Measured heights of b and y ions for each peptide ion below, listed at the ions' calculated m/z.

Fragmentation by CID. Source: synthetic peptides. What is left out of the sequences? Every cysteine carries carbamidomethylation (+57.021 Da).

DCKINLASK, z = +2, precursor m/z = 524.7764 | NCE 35
(234.145 3) y(2);
(259.126 1) b(4)^2;
(276.065 5) b(2);
(305.182 2) y(3);
(316.147 1) b(5)^2;
(323.200 1) y(6)^2;
(372.689 1) b(6)^2;
(387.248 3) y(7)^2;
(404.160 2) b(3);
(408.208 1) b(7)^2;
(418.266 2) y(4);
(451.724 1) b(8)^2;
(467.263 100) y(8)^2;
(517.244 7) b(4);
(532.309 7) y(5);
(631.287 1) b(5);
(645.393 16) y(6);
(744.371 1) b(6);
(773.488 12) y(7);
(815.408 3) b(7);
(902.440 2) b(8);
(933.519 1) y(8)

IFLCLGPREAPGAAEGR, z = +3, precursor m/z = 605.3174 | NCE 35
(175.119 1) y(1);
(216.614 1) y(4)^2;
(232.140 2) y(2);
(252.132 1) y(5)^2;
(261.160 12) b(2);
(329.169 15) y(7)^2;
(361.183 1) y(3);
(364.688 1) y(8)^2;
(374.244 3) b(3);
(429.209 1) y(9)^2;
(432.220 2) y(4);
(479.271 2) b(8)^2;
(503.257 2) y(5);
(507.260 1) y(10)^2;
(534.274 4) b(4);
(543.792 7) b(9)^2;
(555.786 17) y(11)^2;
(560.279 6) y(6);
(579.310 28) b(10)^2;
(584.297 26) y(12)^2;
(627.837 1) b(11)^2;
(640.839 12) y(13)^2;
(647.359 6) b(5);
(657.331 35) y(7);
(691.866 3) b(13)^2;
(704.380 3) b(6);
(720.854 26) y(14)^2;
(727.385 1) b(14)^2;
(728.369 1) y(8);
(777.396 100) y(15)^2;
(791.906 1) b(15)^2;
(801.433 1) b(7);
(820.417 1) b(16)^2;
(850.930 14) y(16)^2;
(857.411 1) y(9);
(957.534 1) b(8);
(1086.576 1) b(9);
(1157.614 7) b(10)

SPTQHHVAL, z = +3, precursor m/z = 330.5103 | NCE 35
(132.102 12) y(1);
(185.092 2) b(2);
(203.139 3) y(2);
(220.137 1) y(4)^2;
(276.132 1) b(5)^2;
(286.140 1) b(3);
(288.666 1) y(5)^2;
(344.662 4) b(6)^2;
(352.696 1) y(6)^2;
(394.196 14) b(7)^2;
(403.219 12) y(7)^2;
(414.198 1) b(4);
(429.714 100) b(8)^2;
(439.266 1) y(4);
(451.746 15) y(8)^2;
(551.257 1) b(5);
(576.325 1) y(5);
(688.316 1) b(6);
(704.384 1) y(6);
(787.385 1) b(7)

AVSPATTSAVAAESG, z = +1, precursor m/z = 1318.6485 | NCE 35
(426.235 1) b(5);
(434.188 1) y(5);
(527.282 1) b(6);
(533.257 1) y(6);
(604.294 1) y(7);
(628.330 9) b(7);
(691.326 2) y(8);
(715.362 12) b(8);
(786.399 25) b(9);
(792.373 2) y(9);
(885.468 44) b(10);
(893.421 3) y(10);
(956.505 41) b(11);
(964.458 1) y(11);
(1027.542 47) b(12);
(1061.511 29) y(12);
(1148.543 24) y(13);
(1156.584 100) b(13);
(1243.616 82) b(14);
(1247.611 1) y(14)

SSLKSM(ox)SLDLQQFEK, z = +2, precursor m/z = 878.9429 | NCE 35
(276.155 3) y(2);
(288.155 4) b(3);
(369.179 3) b(7)^2;
(416.250 4) b(4);
(423.224 22) y(3);
(425.721 8) b(8)^2;
(454.230 4) y(7)^2;
(483.234 4) b(9)^2;
(503.282 12) b(5);
(539.776 2) b(10)^2;
(551.282 22) y(4);
(554.288 6) y(9)^2;
(603.805 10) b(11)^2;
(650.318 28) b(6);
(671.321 9) y(11)^2;
(679.341 20) y(5);
(735.369 55) y(12)^2;
(737.350 17) b(7);
(791.911 32) y(13)^2;
(792.425 100) y(6);
(805.890 31) b(14)^2;
(835.427 64) y(14)^2;
(850.434 56) b(8);
(907.452 51) y(7);
(965.461 42) b(9);
(1020.536 30) y(8);
(1078.545 12) b(10);
(1107.568 39) y(9);
(1206.604 11) b(11);
(1254.604 25) y(10);
(1334.662 20) b(12);
(1341.635 73) y(11);
(1469.730 5) y(12);
(1481.730 12) b(13);
(1582.815 9) y(13);
(1610.773 14) b(14)

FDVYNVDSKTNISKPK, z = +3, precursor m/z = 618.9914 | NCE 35
(230.150 1) y(4)^2;
(244.166 3) y(2);
(263.103 14) b(2);
(362.171 7) b(3);
(372.261 1) y(3);
(394.237 1) y(7)^2;
(458.285 1) y(8)^2;
(459.293 10) y(4);
(501.801 10) y(9)^2;
(525.234 2) b(4);
(559.314 18) y(10)^2;
(572.377 6) y(5);
(585.277 2) b(10)^2;
(608.848 18) y(11)^2;
(639.277 2) b(5);
(642.299 3) b(11)^2;
(665.870 45) y(12)^2;
(686.420 4) y(6);
(698.841 3) b(12)^2;
(738.346 15) b(6);
(742.357 2) b(13)^2;
(747.402 100) y(13)^2;
(787.467 5) y(7);
(796.936 98) y(14)^2;
(806.404 2) b(14)^2;
(853.373 2) b(7);
(854.449 29) y(15)^2;
(854.931 29) b(15)^2;
(915.562 1) y(8);
(940.405 1) b(8);
(1002.594 1) y(9);
(1068.500 1) b(9);
(1117.621 1) y(10);
(1169.547 1) b(10);
(1216.690 1) y(11);
(1283.590 1) b(11);
(1330.733 1) y(12);
(1396.674 1) b(12);
(1483.706 1) b(13);
(1493.796 1) y(13)

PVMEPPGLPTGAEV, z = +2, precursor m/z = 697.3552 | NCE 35
(197.128 1) b(2);
(247.129 2) y(2);
(318.166 1) y(3);
(328.169 4) b(3);
(375.187 1) y(4);
(457.212 34) b(4);
(476.235 2) y(5);
(554.264 3) b(5);
(573.288 81) y(6);
(651.317 4) b(6);
(686.372 5) y(7);
(708.339 4) b(7);
(743.393 1) y(8);
(821.423 100) b(8);
(840.446 3) y(9);
(918.475 2) b(9);
(937.499 41) y(10);
(1019.523 10) b(10);
(1066.542 6) y(11);
(1076.544 2) b(11);
(1147.582 18) b(12);
(1197.582 1) y(12);
(1276.624 4) b(13)